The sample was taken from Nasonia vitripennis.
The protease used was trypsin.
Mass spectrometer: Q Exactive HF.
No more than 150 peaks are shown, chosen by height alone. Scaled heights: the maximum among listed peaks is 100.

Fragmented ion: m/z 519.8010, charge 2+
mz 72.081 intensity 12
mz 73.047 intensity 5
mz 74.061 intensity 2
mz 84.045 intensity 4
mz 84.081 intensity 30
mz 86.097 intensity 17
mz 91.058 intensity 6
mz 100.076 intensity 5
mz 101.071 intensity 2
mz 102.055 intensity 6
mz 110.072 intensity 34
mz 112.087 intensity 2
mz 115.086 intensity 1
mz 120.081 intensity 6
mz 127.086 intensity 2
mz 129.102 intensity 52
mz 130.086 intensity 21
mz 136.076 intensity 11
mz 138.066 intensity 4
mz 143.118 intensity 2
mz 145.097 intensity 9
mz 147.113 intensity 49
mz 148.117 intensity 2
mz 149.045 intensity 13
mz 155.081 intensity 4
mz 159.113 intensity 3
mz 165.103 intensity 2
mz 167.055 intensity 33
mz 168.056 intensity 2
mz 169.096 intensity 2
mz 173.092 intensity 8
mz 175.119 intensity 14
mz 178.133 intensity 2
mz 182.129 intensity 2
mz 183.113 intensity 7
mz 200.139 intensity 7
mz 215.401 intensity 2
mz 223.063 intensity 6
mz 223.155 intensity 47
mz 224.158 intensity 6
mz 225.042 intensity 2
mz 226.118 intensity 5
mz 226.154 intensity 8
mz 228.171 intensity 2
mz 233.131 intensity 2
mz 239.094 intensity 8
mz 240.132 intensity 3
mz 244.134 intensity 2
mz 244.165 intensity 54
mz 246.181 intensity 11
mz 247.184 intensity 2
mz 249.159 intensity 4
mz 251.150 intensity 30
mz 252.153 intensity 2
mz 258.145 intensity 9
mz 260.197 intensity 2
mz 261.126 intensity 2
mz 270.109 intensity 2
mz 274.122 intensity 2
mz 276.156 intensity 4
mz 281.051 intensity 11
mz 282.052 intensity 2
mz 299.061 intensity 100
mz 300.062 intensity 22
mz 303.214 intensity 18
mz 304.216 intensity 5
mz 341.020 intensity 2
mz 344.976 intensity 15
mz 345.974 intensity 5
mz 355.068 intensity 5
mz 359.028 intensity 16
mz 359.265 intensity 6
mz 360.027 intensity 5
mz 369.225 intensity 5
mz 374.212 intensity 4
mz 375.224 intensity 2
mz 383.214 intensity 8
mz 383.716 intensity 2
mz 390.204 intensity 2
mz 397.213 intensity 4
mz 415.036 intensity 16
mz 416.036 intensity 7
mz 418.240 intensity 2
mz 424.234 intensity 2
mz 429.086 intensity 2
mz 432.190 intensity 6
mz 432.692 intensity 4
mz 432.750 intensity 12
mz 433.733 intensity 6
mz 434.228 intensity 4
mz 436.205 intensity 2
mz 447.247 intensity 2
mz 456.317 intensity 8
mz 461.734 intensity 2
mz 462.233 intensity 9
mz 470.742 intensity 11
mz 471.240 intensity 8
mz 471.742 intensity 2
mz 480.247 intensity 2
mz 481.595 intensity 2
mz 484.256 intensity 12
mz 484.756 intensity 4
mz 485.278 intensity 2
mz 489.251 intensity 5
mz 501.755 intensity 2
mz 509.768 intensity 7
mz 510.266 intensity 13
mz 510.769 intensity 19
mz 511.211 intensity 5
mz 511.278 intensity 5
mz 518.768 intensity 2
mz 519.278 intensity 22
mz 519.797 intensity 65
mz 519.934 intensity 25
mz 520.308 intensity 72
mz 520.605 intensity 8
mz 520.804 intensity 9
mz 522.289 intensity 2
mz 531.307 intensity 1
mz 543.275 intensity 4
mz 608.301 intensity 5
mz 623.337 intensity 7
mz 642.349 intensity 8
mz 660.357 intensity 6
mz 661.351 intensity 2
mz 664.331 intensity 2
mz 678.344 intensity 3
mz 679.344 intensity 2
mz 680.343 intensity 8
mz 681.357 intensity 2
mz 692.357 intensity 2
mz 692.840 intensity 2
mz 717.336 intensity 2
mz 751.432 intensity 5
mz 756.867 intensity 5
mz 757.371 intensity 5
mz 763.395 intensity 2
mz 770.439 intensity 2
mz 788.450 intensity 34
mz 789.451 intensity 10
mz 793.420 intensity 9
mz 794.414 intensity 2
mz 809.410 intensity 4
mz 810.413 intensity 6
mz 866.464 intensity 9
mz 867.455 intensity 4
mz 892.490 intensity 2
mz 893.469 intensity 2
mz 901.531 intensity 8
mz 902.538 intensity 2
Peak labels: 147.113 (y1 +K), 246.181 (y2 +V), 359.265 (y3 +I), 531.307 (y5 +GD), 660.357 (y6 +E), 788.450 (y7 +K), 901.531 (y8 +I), 251.150 (b2 +HI), 793.420 (b7), 397.213 (b7++), 892.490 (b8 +V), 129.102 (y1-H2O), 130.086 (y1-NH3), 228.171 (y2-H2O), 642.349 (y6-H2O), 770.439 (y7-H2O), 223.155 (a2), 519.797 (precursor++), 72.081 (immonium V), 84.045 (immonium E-H2O), 84.081 (immonium K-NH3), 86.097 (immonium L/I), 102.055 (immonium E), 110.072 (immonium H), 148.117 (y1 M+1), 224.158 (a2 M+1), 247.184 (y2 M+1), 252.153 (b2 M+1), 789.451 (y7 M+1), 902.538 (y8 M+1)
Top hit: HIKEGDIVK
How sure: 99%
Elemental formula: C46H79N13O14
Error: +0.5 ppm
Share of listed intensity explained: 35%
Backbone bonds with an ion: 7 of 8
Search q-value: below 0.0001
Protein match: ATP synthase subunit alpha (100118763, A0A7M6UW39)
Position in protein: 117-125
Organism: Nasonia vitripennis
Measured neutral mass: 1037.587 Da
Residues the ladder does not order: G5-D6
Likely interfering peptide: ATDKTFVEK (2+), giving 173.092 (b2), 276.156 (y2), 375.224 (y3), 522.289 (y4), 623.337 (y5), 664.331 (b6), 751.432 (y6), 763.395 (b7), 866.464 (y7)